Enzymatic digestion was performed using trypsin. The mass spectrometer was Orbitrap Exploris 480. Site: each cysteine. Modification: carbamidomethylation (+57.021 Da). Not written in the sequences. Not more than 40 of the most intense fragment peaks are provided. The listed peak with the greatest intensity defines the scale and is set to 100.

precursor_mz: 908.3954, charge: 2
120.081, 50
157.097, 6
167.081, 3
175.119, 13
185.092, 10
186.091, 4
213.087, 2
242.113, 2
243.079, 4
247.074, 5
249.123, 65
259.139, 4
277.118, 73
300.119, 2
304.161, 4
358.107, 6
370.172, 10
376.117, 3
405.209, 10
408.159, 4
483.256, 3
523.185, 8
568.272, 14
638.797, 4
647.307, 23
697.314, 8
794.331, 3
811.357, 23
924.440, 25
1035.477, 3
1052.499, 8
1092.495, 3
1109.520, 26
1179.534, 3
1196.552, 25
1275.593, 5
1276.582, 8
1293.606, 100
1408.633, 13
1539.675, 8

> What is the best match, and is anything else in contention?
#1 FEMDPSGQLNEYTER, 99%

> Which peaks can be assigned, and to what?
- 120.081: imm. F
- 157.097: int PS-28
- 167.081: int PS-18
- 175.119: y1
- 185.092: int PS
- 213.087: int DP
- 242.113: int PSG
- 247.074: int MD
- 249.123: a2
- 277.118: b2
- 300.119: int DPS
- 304.161: y2
- 358.107: int EMD-18
- 370.172: int PSGQ
- 376.117: int EMD
- 405.209: y3
- 408.159: b3
- 483.256: int PSGQL
- 523.185: b4
- 568.272: y4
- 638.797: y11-17(2+)
- 647.307: y11(2+)
- 697.314: y5
- 794.331: y6-17
- 811.357: y6
- 924.440: y7
- 1035.477: y8-17
- 1052.499: y8
- 1092.495: y9-17
- 1109.520: y9
- 1179.534: y10-17
- 1196.552: y10
- 1275.593: y11-18
- 1276.582: y11-17
- 1293.606: y11
- 1408.633: y12
- 1539.675: y13

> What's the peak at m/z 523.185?
The signal at m/z 523.185 corresponds to b4, namely the first 4 residues (FEMD), charge 1+.